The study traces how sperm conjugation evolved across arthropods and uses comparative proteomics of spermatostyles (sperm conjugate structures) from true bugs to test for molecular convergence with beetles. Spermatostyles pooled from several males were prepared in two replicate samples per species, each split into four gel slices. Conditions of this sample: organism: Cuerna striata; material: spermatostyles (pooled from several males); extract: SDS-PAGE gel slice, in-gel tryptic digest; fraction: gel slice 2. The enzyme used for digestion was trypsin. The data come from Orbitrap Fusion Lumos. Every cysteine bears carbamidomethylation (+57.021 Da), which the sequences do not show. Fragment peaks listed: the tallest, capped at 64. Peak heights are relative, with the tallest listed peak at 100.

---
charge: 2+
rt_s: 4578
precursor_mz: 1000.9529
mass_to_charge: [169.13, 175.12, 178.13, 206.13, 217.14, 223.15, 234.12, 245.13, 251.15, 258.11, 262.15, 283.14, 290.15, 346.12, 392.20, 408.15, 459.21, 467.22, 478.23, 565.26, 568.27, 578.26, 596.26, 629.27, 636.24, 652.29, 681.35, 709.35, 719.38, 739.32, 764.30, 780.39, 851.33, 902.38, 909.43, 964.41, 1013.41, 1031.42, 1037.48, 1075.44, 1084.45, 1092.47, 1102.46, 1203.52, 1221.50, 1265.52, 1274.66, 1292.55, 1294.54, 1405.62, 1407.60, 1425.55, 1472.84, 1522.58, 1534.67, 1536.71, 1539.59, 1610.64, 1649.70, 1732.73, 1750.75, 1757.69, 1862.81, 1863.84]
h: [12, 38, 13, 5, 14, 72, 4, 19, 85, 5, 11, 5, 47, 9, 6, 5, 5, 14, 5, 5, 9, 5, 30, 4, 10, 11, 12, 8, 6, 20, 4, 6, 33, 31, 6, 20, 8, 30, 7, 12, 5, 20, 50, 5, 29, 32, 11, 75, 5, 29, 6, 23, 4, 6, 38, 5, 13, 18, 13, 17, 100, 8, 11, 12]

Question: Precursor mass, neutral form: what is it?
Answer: The m/z less the proton mass (1.00728), all multiplied by 2, is 1999.891 Da.

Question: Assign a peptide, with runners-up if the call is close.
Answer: HLTDEIAEQISQCADDR (confidence 99%)

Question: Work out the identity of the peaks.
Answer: 175.12: y(1)+, 223.15: a(2)+, 251.15: b(2)+, 258.11: internal EQ, 290.15: y(2)+, 346.12: internal TDE, 459.21: internal LTDE, 467.22: b(4)+, 568.27: a(5)+, 578.26: b(5)-H2O+, 596.26: b(5)+, 636.24: y(5)+, 681.35: a(6)+, 709.35: b(6)+, 764.30: y(6)+, 780.39: b(7)+, 851.33: y(7)+, 909.43: b(8)+, 964.41: y(8)+, 1037.48: b(9)+, 1075.44: y(9)-NH3+, 1092.47: y(9)+, 1221.50: y(10)+, 1292.55: y(11)+, 1405.62: y(12)+, 1534.67: y(13)+, 1649.70: y(14)+, 1732.73: y(15)-H2O+, 1750.75: y(15)+, 1863.84: y(16)+
Probably co-isolated: LMFANCYAEYSSSSESR (2+), giving 245.13: b(2)+, 262.15: y(2)+, 392.20: b(3)+, 565.26: y(5)+, 652.29: y(6)+, 739.32: y(7)+, 902.38: y(8)+, 1031.42: y(9)+, 1102.46: y(10)+, 1265.52: y(11)+, 1425.55: y(12)+, 1539.59: y(13)+, 1610.64: y(14)+, 1757.69: y(15)+